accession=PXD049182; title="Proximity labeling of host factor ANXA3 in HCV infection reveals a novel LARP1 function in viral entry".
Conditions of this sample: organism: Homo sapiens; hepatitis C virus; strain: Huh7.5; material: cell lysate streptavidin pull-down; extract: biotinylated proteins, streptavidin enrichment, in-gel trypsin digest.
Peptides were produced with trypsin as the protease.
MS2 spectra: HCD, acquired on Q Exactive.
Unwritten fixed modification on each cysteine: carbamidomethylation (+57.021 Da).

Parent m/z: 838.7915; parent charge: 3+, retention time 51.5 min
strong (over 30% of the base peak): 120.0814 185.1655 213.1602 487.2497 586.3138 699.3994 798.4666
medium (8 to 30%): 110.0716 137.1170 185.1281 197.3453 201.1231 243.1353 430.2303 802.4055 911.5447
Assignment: VLEDSDLK[Label:13C(6)15N(2)]K[Label:13C(6)15N(2)]SDIDEIVLVGGSTR[Label:13C(6)15N(4)] (confidence 90%)
Modifications: a heavy SILAC label on K8, a heavy SILAC label on K9 and a heavy SILAC label on R23
Molecular formula: C88[13C]18H182N20[15N]8O40
Precursor error: +3.7 ppm
Explained intensity: 82%
Bond coverage: 8 of 22
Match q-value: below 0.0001
Neutral mass: 2513.353 Da
Order not shown by the fragments: V1-L2, E3-E14, G20-T22
Peak annotations:
mz,ion
185.1281,y_1
185.1655,a_2
213.1602,b_2
243.1353,int LE
430.2303,y_4
487.2497,y_5
586.3138,y_6
699.3994,y_7
798.4666,y_8
802.4055,b_14^2
911.5447,y_9